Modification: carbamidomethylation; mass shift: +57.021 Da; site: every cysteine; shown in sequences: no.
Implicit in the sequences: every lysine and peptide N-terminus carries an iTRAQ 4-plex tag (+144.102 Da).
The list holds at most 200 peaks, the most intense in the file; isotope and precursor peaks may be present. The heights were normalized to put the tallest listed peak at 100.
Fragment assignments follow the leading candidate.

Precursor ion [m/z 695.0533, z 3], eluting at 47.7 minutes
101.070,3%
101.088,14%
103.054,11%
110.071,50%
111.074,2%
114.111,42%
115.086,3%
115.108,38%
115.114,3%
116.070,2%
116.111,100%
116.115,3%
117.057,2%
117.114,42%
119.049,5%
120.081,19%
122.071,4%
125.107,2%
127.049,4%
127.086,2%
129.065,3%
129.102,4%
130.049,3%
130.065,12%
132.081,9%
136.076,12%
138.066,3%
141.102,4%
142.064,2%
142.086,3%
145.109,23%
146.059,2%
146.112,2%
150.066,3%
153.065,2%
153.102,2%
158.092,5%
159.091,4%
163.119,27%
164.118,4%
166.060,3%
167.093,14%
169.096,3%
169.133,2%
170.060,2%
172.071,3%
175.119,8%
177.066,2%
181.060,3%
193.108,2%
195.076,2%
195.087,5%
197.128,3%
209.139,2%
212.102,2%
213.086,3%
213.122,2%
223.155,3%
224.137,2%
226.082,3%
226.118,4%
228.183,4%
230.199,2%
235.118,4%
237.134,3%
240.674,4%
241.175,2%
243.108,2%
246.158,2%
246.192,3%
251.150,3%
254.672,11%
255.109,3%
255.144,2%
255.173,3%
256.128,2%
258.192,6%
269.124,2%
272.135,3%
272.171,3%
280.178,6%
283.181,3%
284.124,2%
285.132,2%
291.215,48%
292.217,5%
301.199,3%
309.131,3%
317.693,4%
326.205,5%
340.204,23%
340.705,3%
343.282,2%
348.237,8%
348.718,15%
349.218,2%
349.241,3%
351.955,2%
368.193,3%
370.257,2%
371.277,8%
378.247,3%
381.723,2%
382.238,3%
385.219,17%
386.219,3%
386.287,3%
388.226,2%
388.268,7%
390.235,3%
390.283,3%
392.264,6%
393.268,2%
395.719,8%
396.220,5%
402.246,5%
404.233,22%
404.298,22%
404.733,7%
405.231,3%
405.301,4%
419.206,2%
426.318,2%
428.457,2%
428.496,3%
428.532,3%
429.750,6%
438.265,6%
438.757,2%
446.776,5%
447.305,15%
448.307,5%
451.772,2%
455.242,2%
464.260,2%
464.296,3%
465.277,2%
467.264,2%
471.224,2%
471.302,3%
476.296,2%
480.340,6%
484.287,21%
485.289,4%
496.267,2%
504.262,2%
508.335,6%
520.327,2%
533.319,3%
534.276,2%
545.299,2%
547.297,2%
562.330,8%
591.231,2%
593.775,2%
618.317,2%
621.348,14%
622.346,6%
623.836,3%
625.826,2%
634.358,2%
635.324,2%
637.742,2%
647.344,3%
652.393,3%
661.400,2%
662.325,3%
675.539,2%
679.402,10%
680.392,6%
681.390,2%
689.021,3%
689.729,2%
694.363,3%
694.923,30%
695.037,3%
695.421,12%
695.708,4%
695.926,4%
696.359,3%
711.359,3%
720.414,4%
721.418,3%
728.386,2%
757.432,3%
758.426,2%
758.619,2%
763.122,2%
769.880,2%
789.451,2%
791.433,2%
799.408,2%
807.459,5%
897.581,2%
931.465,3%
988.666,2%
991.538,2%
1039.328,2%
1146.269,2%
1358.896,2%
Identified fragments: 175.12 y1, 991.54 y9, 496.27 y9++, 258.19 b1, 371.28 b2, 508.34 b3, 254.67 b3++, 283.18 b4++, 679.40 b5, 340.20 b5++, 807.46 b6, 404.23 b6++, 623.84 b11++, 791.43 b14++, 158.09 y1-NH3, 272.14 y2-H2O, 385.22 y3-H2O, 484.29 y4-H2O, 621.35 y5-H2O, 720.41 y6-H2O, 438.76 y8-H2O++, 789.45 b6-H2O, 395.72 b6-NH3++, 451.77 b7-H2O++, 230.20 a1, 343.28 a2, 480.34 a3, 309.13 int HGN, 101.07 imm(Q), 110.07 imm(H), 145.11 whole tag, 114.11 tag reporter, 115.11 tag reporter, 115.11 tag reporter, 116.11 tag reporter, 116.12 tag reporter, 117.11 tag reporter, 111.07 imm(H) isotope, 146.11 whole tag isotope, 255.17 b3++ isotope, 340.71 b5++ isotope, 386.22 y3-H2O isotope, 396.22 b6-NH3++ isotope, 404.73 b6++ isotope, 405.23 b6++ 2nd isotope, 485.29 y4-H2O isotope, 622.35 y5-H2O isotope, 721.42 y6-H2O isotope
Best hit: IIHGNQIATN[Ammonia-loss]GVVHVIDR
Confidence: 30%
Not ruled out: none of these [70%]
Precursor neutral mass: 2082.138 Da

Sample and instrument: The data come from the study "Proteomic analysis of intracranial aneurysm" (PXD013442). This sample is of Homo sapiens origin. Sample conditions: material: brain vessel tissue; groups in itraq mix: control and three intracranial aneurysm subgroups (pooled). The protease used was trypsin. Peptides were fragmented with HCD and the spectra were recorded on LTQ Orbitrap.